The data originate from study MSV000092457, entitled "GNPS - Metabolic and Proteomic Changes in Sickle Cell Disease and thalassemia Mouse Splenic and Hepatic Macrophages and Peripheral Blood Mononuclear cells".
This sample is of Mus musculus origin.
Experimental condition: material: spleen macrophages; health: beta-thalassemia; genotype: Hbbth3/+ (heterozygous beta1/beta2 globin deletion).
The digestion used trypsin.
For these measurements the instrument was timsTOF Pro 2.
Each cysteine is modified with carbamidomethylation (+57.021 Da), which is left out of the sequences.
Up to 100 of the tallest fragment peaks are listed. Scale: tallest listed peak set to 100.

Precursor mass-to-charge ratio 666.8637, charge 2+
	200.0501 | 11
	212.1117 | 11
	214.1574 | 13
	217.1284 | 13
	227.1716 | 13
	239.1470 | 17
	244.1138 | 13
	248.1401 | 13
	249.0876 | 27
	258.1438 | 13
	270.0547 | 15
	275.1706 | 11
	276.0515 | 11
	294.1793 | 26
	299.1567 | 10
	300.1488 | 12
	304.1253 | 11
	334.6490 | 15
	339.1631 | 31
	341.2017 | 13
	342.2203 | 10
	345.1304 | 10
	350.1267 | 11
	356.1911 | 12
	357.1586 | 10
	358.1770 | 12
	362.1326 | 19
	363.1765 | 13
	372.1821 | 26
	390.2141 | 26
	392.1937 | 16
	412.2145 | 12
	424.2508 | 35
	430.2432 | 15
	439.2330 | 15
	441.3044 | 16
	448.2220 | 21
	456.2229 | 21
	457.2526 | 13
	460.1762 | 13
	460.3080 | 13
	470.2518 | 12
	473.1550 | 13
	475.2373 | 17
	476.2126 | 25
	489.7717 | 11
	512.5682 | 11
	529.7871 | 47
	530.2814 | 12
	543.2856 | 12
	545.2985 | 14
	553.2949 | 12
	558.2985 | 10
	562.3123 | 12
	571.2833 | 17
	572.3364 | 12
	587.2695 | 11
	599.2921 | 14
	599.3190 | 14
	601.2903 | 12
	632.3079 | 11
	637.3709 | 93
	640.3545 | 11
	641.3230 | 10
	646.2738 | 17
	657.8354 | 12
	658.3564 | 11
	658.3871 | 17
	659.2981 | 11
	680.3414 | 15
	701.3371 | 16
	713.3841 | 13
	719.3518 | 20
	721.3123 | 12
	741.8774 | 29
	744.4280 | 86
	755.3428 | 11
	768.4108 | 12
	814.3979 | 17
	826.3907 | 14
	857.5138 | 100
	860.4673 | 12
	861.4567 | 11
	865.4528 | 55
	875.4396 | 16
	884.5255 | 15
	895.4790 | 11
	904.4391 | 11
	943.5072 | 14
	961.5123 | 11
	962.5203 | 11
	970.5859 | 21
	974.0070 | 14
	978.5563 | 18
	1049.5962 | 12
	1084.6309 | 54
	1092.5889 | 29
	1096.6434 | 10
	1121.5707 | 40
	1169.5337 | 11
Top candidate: TM(+15.99)NILELINQK
P(correct): 99%
Mods: oxidation on M2
Theoretical neutral mass: 1331.7119 Da
Precursor mass error: +0.7 ppm
Intensity explained: 25%
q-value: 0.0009
Protein match: Phospholipid-transporting ATPase IF (Atp11b, Q6DFW5)
Peak annotations: 249.0876 is b2, 258.1438 is y2-NH3, 275.1706 is y2, 356.1911 is internal-INQ, 372.1821 is y3-NH3, 412.2145 is b4-CH4SO, 448.2220 is a4, 476.2126 is b4, 571.2833 is b5-H2O, 658.3564 is p-NH3++, 744.4280 is y6, 814.3979 is b7-NH3, 857.5138 is y7, 970.5859 is y8, 1084.6309 is y9